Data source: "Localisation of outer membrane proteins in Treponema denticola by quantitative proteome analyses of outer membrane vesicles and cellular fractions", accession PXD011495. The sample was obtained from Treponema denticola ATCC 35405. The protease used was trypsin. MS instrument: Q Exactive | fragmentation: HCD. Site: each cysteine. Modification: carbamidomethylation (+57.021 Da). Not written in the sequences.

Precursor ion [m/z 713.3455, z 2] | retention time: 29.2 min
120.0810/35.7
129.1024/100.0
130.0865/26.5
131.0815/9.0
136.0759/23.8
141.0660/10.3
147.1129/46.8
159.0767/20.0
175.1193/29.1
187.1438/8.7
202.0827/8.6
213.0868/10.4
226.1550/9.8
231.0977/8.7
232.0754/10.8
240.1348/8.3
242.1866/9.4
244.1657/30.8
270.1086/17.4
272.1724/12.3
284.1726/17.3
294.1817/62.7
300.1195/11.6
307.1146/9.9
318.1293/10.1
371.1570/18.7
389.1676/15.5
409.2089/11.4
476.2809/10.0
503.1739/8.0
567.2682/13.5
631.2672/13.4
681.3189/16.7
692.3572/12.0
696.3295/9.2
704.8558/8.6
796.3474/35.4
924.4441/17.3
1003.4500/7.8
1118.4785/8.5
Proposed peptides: {"ASETLKN(deam)NSADFK": 0.90, "ASETLKNN(deam)SADFK": 0.10}
Too few site-determining ions to place the modification firmly.
Mods: deamidation on N7
Molecular formula: C60H96N16O24
Precursor mass error: -1.3 ppm
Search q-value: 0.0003
From protein: Acetate kinase (ackA, Q73P66)
Protein positions: 191-203
Organism: Treponema denticola
Precursor neutral mass: 1424.676 Da
Matched peaks for the first candidate:
ion	m/z
y1	147.1129
y2	294.1817
y3	409.2089
y6	681.3189
y7	796.3474
y8	924.4441
b2	159.0767
b4	389.1676
y1-H2O	129.1024
y1-NH3	130.0865
b2-H2O	141.0660
b3-H2O	270.1086
b4-H2O	371.1570
a2	131.0815
internal-NS	202.0827
internal-ET-H2O	213.0868
internal-ET	231.0977
internal-LK	242.1866
internal-SET-H2O	300.1195
internal-SET	318.1293
F immonium	120.0810